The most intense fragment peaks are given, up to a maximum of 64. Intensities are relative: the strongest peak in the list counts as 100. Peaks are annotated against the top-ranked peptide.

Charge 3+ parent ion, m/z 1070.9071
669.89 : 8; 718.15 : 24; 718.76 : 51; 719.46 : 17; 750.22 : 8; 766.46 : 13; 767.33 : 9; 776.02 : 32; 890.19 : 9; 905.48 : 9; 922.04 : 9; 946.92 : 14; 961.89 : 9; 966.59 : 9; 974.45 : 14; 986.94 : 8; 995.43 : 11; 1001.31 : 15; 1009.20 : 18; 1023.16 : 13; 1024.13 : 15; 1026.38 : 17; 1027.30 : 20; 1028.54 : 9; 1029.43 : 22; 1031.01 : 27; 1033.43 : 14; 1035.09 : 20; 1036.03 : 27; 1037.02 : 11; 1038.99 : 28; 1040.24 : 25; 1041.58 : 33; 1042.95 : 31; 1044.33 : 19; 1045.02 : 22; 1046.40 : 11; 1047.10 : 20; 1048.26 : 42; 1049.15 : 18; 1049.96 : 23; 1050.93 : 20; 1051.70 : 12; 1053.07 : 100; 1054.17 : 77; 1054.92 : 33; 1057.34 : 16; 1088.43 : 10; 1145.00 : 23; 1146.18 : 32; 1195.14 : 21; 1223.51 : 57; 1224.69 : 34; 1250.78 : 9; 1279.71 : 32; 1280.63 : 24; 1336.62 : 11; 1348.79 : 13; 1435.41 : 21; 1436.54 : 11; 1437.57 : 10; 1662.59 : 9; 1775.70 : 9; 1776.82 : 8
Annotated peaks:
ion	m/z
y(12)^2	669.89
y(13) +P	1435.41
y(14)^2 +D	776.02
y(19)^2	1031.01
y(20)^2 +D	1088.43
y(21)^2 +L	1145.00
y(23)^2 +GV	1223.51
y(24)^2 +I	1279.71
b(18)	1775.70
y(13)^2 or b(15)^2	718.15
y(13) isotope	1436.54
Match: NGGPVDIIGVLDNGLLIDPHDQQSIADALLK [0.90]
PTMs: none; Formula: C141H232N38O47; Calculated monoisotopic mass: 3209.6932 Da; Precursor error: +1.9 ppm; Explained intensity: 19%; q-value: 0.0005; Precursor neutral mass: 3209.699 Da

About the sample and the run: Protease used: trypsin. Ion dissociation was performed by CID. MS2 resolution: low (0.5 m/z tolerance).